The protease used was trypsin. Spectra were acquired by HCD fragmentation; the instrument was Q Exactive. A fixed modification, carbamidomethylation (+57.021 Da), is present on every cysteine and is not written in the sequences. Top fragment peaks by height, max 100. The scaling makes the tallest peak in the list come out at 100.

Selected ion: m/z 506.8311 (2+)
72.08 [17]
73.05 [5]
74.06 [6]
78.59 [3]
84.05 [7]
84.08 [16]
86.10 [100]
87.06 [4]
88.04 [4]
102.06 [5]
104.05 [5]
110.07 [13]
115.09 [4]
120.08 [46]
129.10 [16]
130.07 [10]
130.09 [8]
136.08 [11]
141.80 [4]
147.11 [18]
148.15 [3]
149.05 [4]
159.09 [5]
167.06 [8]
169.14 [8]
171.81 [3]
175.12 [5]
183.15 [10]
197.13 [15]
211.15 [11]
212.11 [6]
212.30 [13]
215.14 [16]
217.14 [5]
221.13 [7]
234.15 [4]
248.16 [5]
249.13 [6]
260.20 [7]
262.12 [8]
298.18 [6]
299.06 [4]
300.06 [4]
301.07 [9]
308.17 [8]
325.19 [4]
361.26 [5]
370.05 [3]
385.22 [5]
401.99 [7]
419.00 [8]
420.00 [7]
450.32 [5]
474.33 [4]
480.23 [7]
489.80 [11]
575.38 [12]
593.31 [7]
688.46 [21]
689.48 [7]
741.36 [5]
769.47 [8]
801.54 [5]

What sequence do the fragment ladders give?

The precursor ion at m/z 506.8311 carries charge 2+, so its neutral mass is 1011.648 Da.

Start at 19.018 (water plus a proton) and follow the y series from the C-terminus:
y1 147.11: +128.09 = K
y2 248.16: +101.05 = T
y4 474.33: +226.17 = maybe L/I + L/I
y5 575.38: +101.05 = T
y6 688.46: +113.08 = L/I
y7 801.54: +113.08 = L/I
From the last y ion to the whole peptide (MH+): 211.11 = a mass that would fit N + P

b series, reading in from the N-terminus, initial value a proton (1.007):
b2 212.11: +211.10 = a mass that would fit N + P
b3 325.19: +113.08 = L/I

What the steps support is [211.10]LLT[226.17]TK; they leave the rest open. Any L could be I.

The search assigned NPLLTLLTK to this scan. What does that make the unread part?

- NP: calculated 211.096, observed 211.10
- LL: calculated 226.168, observed 226.17
Whole peptide: calculated 1011.633 Da, measured 1011.648.

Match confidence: 99%
Peak labels: 147.11 is y1; 248.16 is y2; 474.33 is y4; 575.38 is y5; 688.46 is y6; 801.54 is y7; 212.11 is b2; 325.19 is b3; 129.10 is y1-H2O; 130.09 is y1-NH3; 308.17 is b3-NH3; 87.06 is a1; 74.06 is imm(T); 84.08 is imm(K-NH3); 86.10 is imm(L/I)